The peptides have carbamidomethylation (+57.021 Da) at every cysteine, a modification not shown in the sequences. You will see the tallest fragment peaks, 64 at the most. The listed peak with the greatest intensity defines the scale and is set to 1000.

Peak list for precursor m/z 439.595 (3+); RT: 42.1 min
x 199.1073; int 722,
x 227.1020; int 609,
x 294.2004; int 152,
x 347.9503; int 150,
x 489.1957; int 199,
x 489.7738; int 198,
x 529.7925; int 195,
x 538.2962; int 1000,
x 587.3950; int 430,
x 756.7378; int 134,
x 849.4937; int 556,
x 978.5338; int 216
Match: LKPEFDKRGVK
Conf.: fairly confident, 90%
Next best: n/a
Modified residues: none
Molecular formula: C60H101N17O16
Calculated mass: 1315.7612 Da
Bond coverage: 4 of 10
Precursor neutral mass: 1315.763 Da
Residues the ladder does not order: L1-K2, F5-D6, K7-K11
Fragment ions: 587.3950 = y5 | 294.2004 = y5^2+ | 849.4937 = y7 | 978.5338 = y8 | 489.7738 = y8^2+ | 538.2962 = y9^2+ | 529.7925 = y9-NH3^2+ | 199.1073 = int PE-CO | 227.1020 = int PE | 489.1957 = int PEFD

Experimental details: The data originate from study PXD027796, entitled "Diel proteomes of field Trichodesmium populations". Recorded for this sample: organism: Trichodesmium; material: colonies of mixed morphology; setting: open ocean surface, subtropical Atlantic; extract: SDS protein extract, tryptic digest. The proteins were cleaved with trypsin. The instrument used was Q Exactive HF.